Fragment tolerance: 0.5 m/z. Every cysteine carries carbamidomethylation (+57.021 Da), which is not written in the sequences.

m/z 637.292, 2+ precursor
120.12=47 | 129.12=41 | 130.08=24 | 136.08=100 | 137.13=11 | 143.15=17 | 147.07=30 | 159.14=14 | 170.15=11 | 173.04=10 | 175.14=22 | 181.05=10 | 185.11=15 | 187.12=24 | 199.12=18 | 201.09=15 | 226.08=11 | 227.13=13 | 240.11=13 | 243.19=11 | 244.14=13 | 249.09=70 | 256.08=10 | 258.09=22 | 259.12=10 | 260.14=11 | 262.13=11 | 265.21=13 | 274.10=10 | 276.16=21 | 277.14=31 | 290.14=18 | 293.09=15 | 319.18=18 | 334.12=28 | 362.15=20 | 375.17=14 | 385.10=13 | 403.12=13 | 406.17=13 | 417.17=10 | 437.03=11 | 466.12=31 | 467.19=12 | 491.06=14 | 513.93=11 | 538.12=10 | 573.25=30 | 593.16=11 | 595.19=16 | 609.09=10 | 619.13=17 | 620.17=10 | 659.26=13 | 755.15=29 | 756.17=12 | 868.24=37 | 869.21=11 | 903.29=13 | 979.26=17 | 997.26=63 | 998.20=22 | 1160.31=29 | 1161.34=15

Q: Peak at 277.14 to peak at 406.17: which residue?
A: gap=129.03; residue=glutamate (E); residue mass=129.04

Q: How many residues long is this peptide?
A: Length: 10 residues.

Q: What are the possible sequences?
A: IYELCEFGDK, 99%

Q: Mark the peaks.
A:
mz,ion
120.12,Imm-F
129.12,y1-H2O
136.08,Imm-Y
147.07,y1
249.09,a2
262.13,y2
277.14,b2
319.18,y3
406.17,b3
466.12,y4
467.19,y4 iso1
595.19,y5
755.15,y6
756.17,y6 iso1
868.24,y7
869.21,y7 iso1
979.26,y8-H2O
997.26,y8
998.20,y8 iso1
1160.31,y9
1161.34,y9 iso1

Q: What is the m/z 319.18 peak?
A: Peak at m/z 319.18, assigned y3: the last 3 residues (GDK), charge 1+.

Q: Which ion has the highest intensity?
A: The annotation at m/z 136.08 is Imm-Y, which stands for the immonium ion of tyrosine.

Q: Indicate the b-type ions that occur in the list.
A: b2 and b3.